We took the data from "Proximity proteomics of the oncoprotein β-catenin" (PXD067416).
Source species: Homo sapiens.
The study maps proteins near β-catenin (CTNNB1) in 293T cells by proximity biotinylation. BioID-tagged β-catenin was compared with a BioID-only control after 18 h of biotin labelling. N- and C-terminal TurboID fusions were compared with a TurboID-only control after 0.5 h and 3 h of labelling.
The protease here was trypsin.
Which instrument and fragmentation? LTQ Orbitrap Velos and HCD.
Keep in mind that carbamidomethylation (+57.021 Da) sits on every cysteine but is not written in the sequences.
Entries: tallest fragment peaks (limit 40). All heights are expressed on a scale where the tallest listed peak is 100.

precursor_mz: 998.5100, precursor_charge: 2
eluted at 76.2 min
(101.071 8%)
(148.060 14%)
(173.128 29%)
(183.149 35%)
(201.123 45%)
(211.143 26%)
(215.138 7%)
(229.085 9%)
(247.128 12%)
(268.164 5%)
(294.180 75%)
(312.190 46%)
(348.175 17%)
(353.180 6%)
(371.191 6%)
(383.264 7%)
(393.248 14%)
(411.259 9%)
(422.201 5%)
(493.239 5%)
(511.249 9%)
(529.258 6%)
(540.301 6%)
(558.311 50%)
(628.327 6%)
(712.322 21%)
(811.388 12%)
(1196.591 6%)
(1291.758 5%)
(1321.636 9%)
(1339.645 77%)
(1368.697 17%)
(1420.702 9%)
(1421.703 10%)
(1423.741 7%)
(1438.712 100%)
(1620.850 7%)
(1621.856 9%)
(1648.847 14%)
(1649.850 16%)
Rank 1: ELQSAVPRDVEDVPITVE
Assignment confidence: good, 90%
Chemical formula: C86H142N22O32
Matched intensity: 91%
Bonds covered: 8 of 17
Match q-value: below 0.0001
Protein's organism: Homo sapiens
Residues the ladder does not order: E1-Q3, S4-A5, P7-D12, P14-I15
Explained peaks: Q immonium (101.07) | y1 (148.06) | internal-TV-CO (173.13) | internal-PI-CO (183.15) | internal-TV (201.12) | internal-PI (211.14) | a2 (215.14) | y2 (247.13) | internal-AVP (268.16) | internal-PIT-H2O (294.18) | internal-PIT (312.19) | y3 (348.18) | b3-H2O (353.18) | b3 (371.19) | internal-VPIT (411.26) | b5-H2O (511.25) | b5 (529.26) | y5-H2O (540.30) | y5 (558.31) | b6 (628.33) | internal-PRDVED (712.32) | b12-H2O (1321.64) | b12 (1339.65) | y12 (1368.70) | b13-H2O (1420.70) | b13-H2O iso1 (1421.70) | b13 (1438.71) | a15 (1620.85) | a15 iso1 (1621.86) | b15 (1648.85) | b15 iso1 (1649.85)